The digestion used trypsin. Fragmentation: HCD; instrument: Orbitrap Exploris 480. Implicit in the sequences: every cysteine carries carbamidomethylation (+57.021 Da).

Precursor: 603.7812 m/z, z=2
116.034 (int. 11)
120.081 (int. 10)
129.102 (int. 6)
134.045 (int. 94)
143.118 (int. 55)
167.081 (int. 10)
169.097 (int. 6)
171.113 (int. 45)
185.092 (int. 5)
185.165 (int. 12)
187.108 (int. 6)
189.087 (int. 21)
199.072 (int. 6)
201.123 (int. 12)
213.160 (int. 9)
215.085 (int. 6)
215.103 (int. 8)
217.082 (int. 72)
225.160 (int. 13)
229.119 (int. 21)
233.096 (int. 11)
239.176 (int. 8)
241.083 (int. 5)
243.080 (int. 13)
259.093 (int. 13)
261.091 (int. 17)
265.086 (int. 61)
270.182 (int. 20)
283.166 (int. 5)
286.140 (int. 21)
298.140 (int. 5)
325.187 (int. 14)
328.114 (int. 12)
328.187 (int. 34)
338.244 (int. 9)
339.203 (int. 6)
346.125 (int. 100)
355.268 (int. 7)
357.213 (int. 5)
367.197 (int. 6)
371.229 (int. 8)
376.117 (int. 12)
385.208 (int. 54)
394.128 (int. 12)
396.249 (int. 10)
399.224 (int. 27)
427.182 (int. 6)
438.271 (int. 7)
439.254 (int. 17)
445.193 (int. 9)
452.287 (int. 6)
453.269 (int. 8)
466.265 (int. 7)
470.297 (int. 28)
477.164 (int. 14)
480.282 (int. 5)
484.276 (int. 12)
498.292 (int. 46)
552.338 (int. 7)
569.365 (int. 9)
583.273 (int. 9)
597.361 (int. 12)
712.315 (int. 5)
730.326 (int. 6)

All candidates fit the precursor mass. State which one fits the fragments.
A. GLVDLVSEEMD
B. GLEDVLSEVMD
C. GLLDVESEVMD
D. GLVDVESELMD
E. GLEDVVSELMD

Chosen: A (GLVDLVSEEMD). Series b and y, matched ions: 8 for A, 3 for B, 5 for C, 6 for D and 3 for E.

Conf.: high, 99%
Peak identities:
  346.13 int SEE
  134.05 y1+
  265.09 y2+
  143.12 a2+
  385.21 b4+
  498.29 b5+
  171.11 b2+
  328.19 int LVD
  470.30 a5+
  270.18 b3+
  477.16 int SEEM
  394.13 y3+
  597.36 b6+
  328.11 int SEE-H2O
  376.12 y3-H2O+
  116.03 y1-H2O+
  445.19 int VSEE
  569.37 a6+
  367.20 b4-H2O+
  480.28 b5-H2O+
  357.21 a4+